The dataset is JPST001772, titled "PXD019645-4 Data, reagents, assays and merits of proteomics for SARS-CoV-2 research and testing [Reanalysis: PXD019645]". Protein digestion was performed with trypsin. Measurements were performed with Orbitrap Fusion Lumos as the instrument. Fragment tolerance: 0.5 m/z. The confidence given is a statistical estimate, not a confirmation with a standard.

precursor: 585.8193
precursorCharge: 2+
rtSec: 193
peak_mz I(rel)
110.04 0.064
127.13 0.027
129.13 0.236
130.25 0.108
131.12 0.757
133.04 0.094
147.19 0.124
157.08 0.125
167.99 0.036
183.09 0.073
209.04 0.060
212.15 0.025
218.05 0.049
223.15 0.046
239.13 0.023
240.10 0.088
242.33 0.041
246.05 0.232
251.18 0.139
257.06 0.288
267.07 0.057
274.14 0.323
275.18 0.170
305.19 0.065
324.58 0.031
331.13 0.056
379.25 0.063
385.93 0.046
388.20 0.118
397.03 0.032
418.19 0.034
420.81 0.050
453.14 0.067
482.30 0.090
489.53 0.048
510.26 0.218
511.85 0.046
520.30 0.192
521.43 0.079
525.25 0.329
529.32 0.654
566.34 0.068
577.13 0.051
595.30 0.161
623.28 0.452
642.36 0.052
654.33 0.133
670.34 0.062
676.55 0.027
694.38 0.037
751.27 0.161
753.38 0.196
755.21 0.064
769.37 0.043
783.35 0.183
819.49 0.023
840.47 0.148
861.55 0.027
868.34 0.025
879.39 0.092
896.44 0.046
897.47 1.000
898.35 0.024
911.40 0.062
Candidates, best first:
  LC(+57.02)GSVEHLKK (99%)
Mods: carbamidomethylation on C2
Calculated monoisotopic mass: 1169.6227 Da
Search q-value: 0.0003
Precursor neutral mass: 1169.624 Da
Stretches of unproven order: none
Fragment ions: 110.04 imm. H, 147.19 y1, 246.05 a2, 257.06 b2-NH3 or y2-H2O, 274.14 b2, 275.18 y2, 331.13 b3, 388.20 y3, 418.19 b4, 420.81 y7++, 520.30 y9-H2O++, 525.25 y4, 529.32 y9++, 654.33 y5, 753.38 y6, 783.35 b7, 840.47 y7, 879.39 y8-H2O or b8-NH3, 896.44 b8, 897.47 y8, 898.35 y8 13C